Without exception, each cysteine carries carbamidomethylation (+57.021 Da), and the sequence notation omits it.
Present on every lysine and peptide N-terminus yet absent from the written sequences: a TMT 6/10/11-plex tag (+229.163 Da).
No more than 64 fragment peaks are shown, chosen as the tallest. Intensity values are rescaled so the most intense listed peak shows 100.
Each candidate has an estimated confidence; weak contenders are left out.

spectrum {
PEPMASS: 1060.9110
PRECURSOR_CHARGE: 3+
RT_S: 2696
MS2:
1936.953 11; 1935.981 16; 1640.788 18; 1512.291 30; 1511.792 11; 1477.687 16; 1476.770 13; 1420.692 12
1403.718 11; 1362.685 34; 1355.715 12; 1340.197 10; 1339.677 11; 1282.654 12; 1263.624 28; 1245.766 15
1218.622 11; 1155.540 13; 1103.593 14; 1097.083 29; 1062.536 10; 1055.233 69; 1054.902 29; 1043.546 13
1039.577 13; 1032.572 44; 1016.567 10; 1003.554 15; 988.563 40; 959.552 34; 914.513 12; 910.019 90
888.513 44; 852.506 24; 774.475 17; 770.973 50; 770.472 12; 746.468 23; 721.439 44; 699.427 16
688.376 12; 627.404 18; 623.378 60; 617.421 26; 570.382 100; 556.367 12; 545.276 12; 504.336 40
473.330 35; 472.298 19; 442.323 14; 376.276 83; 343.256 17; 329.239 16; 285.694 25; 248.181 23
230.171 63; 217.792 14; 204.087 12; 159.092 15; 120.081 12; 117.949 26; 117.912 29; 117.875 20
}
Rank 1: IESELSKPVVYDVCDNQEIQK
Confidence: firm
PTMs: only the fixed ones; Calculated mass: 3179.6993 Da; Precursor error: +3.7 ppm; Matched intensity: 54%; Protein's organism: Rattus norvegicus
What each peak is: 230.171 = whole tag, 343.256 = b1, 376.276 = y1, 472.298 = b2, 504.336 = y2, 617.421 = y3, 623.378 = b7^2, 688.376 = b4, 721.439 = b9^2, 746.468 = y4, 770.973 = b10^2, 852.506 = b11^2, 910.019 = b12^2, 959.552 = b13^2, 988.563 = y6, 1039.577 = b14^2, 1054.902 = p-H2O^3, 1055.233 = p-NH3^3, 1097.083 = b15^2, 1103.593 = y7, 1263.624 = y8, 1282.654 = b18^2, 1362.685 = y9, 1640.788 = y11, 1935.981 = y14

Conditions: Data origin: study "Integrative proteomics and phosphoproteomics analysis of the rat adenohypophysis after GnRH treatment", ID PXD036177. Sample: Rattus norvegicus. Conditions of this sample: material: adenohypophysis; multiplexed conditions: negative control and GnRH (gonadorelin) treated. Enzymatic digestion was performed using trypsin. Acquisition details: instrument Q Exactive HF, fragmentation HCD.